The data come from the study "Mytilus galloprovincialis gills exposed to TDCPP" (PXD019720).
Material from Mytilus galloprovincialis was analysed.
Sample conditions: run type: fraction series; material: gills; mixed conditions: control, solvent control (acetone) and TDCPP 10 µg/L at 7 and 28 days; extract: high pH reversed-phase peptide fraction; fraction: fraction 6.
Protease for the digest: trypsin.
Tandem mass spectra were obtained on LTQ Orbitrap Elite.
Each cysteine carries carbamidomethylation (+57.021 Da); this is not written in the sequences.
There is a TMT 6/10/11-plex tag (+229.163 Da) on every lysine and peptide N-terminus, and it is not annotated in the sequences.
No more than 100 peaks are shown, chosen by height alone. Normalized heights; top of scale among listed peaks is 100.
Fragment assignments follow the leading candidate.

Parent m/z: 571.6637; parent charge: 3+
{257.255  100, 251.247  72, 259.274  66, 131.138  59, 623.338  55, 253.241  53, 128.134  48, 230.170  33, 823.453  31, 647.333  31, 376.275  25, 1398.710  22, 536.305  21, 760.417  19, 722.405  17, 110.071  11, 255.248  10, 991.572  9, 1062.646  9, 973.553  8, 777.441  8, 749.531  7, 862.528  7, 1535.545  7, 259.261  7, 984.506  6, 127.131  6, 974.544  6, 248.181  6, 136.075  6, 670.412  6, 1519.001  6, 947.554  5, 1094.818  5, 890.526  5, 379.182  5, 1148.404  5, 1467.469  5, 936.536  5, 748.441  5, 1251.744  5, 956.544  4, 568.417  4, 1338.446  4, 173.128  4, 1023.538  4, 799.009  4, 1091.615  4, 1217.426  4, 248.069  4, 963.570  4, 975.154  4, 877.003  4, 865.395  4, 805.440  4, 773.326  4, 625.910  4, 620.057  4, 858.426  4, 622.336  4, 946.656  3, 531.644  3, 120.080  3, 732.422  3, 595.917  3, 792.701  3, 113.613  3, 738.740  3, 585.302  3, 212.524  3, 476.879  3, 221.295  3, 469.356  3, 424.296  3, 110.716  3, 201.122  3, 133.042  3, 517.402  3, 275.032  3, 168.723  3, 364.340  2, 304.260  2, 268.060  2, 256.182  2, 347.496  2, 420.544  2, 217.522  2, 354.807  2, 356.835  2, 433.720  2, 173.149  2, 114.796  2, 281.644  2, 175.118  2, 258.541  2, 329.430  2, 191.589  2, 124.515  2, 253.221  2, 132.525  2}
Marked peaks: y1 376.275, y2 536.305, y3 623.338, y4 722.405, y5 823.453, y6 936.536, b4 777.441, b5 890.526, b6 991.572, y5-H2O 805.440, b3-NH3 647.333, b4-NH3 760.417, b6-NH3 974.544, a5 862.528, immonium C(cam) 133.042, immonium Y 136.075, whole tag 230.170, reporter ion 127.131, reporter ion 128.134, reporter ion 131.138
Top candidate: YRDIITVSCK
How sure: 99%
Modified residues: only the fixed ones | Monoisotopic mass: 1711.9697 Da | Matched intensity: 40% | Bonds covered: 6 of 9 | Protein's organism: Mytilus galloprovincialis | Order not shown by the fragments: Y1-I4